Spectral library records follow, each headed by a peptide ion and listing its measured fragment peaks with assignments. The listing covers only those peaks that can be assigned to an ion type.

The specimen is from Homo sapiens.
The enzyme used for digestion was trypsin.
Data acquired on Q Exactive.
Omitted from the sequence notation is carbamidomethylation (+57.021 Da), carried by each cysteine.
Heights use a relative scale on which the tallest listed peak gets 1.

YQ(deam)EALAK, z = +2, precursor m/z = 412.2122
'129.1024': 0.127 <y1-H2O>
'130.0863': 0.074 <y1-NH3>
'136.0758': 0.643 <Imm-Y>
'147.1129': 0.126 <y1>
'200.1396': 0.043 <y2-H2O>
'201.0869': 0.084 <int. EA>
'218.1504': 0.231 <y2>
'259.0938': 0.049 <int. Q(deam)E>
'265.1185': 0.363 <a2>
'293.1131': 0.114 <b2>
'296.1627': 0.069 <int. EAL-H2O>
'312.1185': 0.092 <int. Q(deam)EA-H2O>
'314.1705': 0.102 <int. EAL>
'330.1303': 0.173 <int. Q(deam)EA>
'331.2351': 0.173 <y3>
'385.2092': 0.039 <int. EALA>
'402.2721': 0.222 <y4>
'422.1582': 0.037 <b3>
'443.2165': 0.067 <int. Q(deam)EAL>
'513.3053': 0.213 <y5-H2O>
'531.3157': 0.779 <y5>
'642.3472': 0.410 <y6-H2O>
'660.3576': 1.000 <y6>
Confidence in the match: 0.99

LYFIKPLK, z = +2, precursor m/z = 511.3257
'120.0809': 0.021 <Imm-F>
'129.1024': 0.052 <y1-H2O>
'130.0863': 0.012 <y1-NH3>
'136.0758': 0.122 <Imm-Y>
'147.1130': 0.030 <y1>
'183.1497': 0.012 <int. PL-CO>
'211.1443': 0.020 <int. PL>
'233.1649': 0.023 <int. FI-CO>
'242.1864': 0.025 <y2-H2O>
'249.1600': 0.253 <a2>
'260.1975': 0.020 <y2>
'261.1606': 0.015 <int. FI>
'277.1553': 0.107 <b2>
'283.1444': 0.039 <int. YF-CO>
'311.1396': 0.052 <int. YF>
'339.2393': 0.053 <y3-H2O>
'357.2503': 0.458 <y3>
'373.2535': 0.059 <y6 2+>
'389.2532': 0.033 <int. FIK>
'424.2242': 0.043 <b3>
'454.7855': 0.073 <y7 2+>
'467.3336': 0.049 <y4-H2O>
'485.3458': 0.222 <y4>
'598.4295': 0.208 <y5>
'745.4980': 1.000 <y6>
'762.4607': 0.020 <b6>
'908.5624': 0.473 <y7>
Confidence in the match: 0.99

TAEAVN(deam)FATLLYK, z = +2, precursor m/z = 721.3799
'120.0806': 0.039 <Imm-F>
'129.1022': 0.043 <y1-H2O>
'145.0974': 0.084 <a2>
'173.0920': 0.146 <b2>
'201.0870': 0.074 <int. AE>
'302.1330': 0.143 <b3>
'310.1759': 0.114 <y2>
'355.1613': 0.045 <b4-H2O>
'373.1719': 0.121 <b4>
'423.2609': 0.138 <y3>
'536.3426': 0.106 <y4>
'637.3929': 0.196 <y5>
'708.4274': 0.153 <y6>
'855.5046': 0.382 <y7>
'970.5233': 1.000 <y8>
'1069.5941': 0.846 <y9>
'1140.6317': 0.602 <y10>
'1269.6678': 0.451 <y11>
Confidence in the match: 0.99

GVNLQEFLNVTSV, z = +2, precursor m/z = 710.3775
'129.1023': 0.174 <a2>
'157.0972': 0.158 <b2>
'205.1182': 0.697 <y2>
'271.1398': 1.000 <b3>
'297.1548': 0.134 <int. NVT-H2O>
'306.1649': 0.354 <y3>
'315.1657': 0.135 <int. NVT>
'327.2021': 0.143 <int. VNL>
'375.2026': 0.376 <int. FLN>
'384.2256': 0.372 <b4>
'405.1787': 0.191 <int. QEF>
'474.2703': 0.142 <int. FLNV>
'485.2341': 0.248 <int. NLQE>
'495.2544': 0.332 <b5-NH3>
'518.2598': 0.140 <int. LQEF>
'624.2994': 0.364 <b6-NH3>
'641.3245': 0.568 <b6>
'771.3689': 0.721 <b7-NH3>
'788.3943': 0.531 <b7>
'884.4481': 0.806 <b8-NH3>
'998.5018': 0.411 <b9-NH3>
'1015.5211': 0.622 <b9>
Confidence in the match: 0.99